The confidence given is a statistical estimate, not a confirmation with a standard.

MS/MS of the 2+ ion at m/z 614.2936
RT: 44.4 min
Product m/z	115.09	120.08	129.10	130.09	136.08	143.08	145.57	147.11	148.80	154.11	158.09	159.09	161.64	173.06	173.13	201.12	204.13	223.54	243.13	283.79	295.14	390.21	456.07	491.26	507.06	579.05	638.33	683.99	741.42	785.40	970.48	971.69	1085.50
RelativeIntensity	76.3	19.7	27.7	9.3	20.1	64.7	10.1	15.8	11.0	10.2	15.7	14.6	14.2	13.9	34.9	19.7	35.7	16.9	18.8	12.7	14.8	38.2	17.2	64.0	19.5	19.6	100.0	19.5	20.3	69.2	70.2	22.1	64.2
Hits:
* AADGQFFTWGK, 99%
Modified residues: none
Elemental formula: C58H78N14O16
Error: +0.5 ppm
Cleavages seen: 8 of 10
Protein's organism: Homo sapiens
Stretches of unproven order: G4-Q5
Peak labels: 115.09: a2, 120.08: imm(F), 129.10: y1-18, 130.09: y1-17, 143.08: b2, 147.11: y1, 159.09: imm(W), 173.06: int. DG, 204.13: y2, 295.14: int. FF, 390.21: y3, 491.26: y4, 638.33: y5, 785.40: y6, 970.48: y8, 1085.50: y9

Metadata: The sample under study is from Homo sapiens. Spectra were acquired by HCD fragmentation.